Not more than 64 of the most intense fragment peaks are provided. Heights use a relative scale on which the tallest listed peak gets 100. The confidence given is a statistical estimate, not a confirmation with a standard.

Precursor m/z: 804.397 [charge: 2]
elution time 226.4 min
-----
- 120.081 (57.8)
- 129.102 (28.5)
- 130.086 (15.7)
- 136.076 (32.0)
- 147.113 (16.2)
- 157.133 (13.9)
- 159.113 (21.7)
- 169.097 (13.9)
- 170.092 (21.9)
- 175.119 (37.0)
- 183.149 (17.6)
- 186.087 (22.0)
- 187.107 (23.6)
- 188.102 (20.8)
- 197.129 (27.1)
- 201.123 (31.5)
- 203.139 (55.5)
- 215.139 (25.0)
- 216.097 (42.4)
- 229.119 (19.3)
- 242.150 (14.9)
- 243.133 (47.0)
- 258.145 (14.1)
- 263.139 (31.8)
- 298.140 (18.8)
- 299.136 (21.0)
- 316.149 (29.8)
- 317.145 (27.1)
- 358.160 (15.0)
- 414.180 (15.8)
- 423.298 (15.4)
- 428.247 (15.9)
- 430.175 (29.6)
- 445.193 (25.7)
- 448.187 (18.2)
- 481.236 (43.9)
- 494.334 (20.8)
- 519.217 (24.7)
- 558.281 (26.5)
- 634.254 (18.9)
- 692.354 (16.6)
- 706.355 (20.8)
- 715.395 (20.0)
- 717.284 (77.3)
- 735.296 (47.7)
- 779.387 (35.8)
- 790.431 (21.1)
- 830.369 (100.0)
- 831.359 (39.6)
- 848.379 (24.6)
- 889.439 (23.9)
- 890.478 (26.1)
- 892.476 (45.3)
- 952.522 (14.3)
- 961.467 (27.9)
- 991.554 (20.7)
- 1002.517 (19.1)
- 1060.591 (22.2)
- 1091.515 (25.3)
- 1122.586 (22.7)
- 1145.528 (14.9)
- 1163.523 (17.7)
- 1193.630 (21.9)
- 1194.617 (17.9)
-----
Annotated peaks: y2 +LA at 203.139, b2 +[Carbamidomethyl]-SA at 216.097, b3 +T at 317.145, b4 +M at 448.187, b6 +AD at 634.254, b7 +T at 735.296, b8 +I at 848.379, b9 +L at 961.467, b11 +SD at 1163.523, b3-H2O at 299.136, b4-H2O at 430.175, b7-H2O at 717.284, b8-H2O at 830.369, a2 at 188.102, int(LSD-H2O) at 298.140, int(LSD) at 316.149, int(DLE) at 358.160, int(SDLE) at 445.193
Proposed peptide: [Carbamidomethyl]-SATMADTILSDLELA
Reliability: more likely than not
Observed mass: 1606.779 Da

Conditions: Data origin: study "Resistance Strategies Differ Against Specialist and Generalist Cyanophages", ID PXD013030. The sample: organism: Synechococcus; treatment: cyanophage infection. Digestion enzyme: trypsin. Instrument: Q Exactive (fragmentation by HCD).